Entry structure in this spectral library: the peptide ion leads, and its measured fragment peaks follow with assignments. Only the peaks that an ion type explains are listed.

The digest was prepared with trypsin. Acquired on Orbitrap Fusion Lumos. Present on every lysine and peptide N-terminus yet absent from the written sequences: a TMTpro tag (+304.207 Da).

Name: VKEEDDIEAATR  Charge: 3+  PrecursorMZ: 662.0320
	305.214   25 (whole tag)
	404.284   31 (b1)
	418.241   64 (y4)
	483.318   14 (b3^2+)
	605.351   31 (b5^2+)
	660.367   100 (y6)
	719.406   24 (b7^2+)
	775.394   74 (y7)
	783.930   45 (b8^2+)
	790.908   37 (y11^2+)
	819.449   28 (b9^2+)
	1019.465   22 (y9)
	1148.507   25 (y10)
Match probability: 0.99

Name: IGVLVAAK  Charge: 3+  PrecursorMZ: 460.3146
	143.117   2 (internal VA-28)
	171.113   3 (internal VA)
	185.164   2 (internal VL-28)
	213.160   2 (internal VL)
	261.683   2 (y2^2+)
	305.214   5 (whole tag)
	390.305   4 (a1)
	418.299   11 (b1)
	451.320   45 (y1)
	475.320   32 (b2)
	522.357   47 (y2)
	546.393   15 (a3)
	574.388   100 (b3)
	593.394   44 (y3)
	659.478   5 (a4)
	687.472   96 (b4)
	692.462   7 (y4)
	758.546   2 (a5)
	786.539   6 (b5)
Match probability: 0.99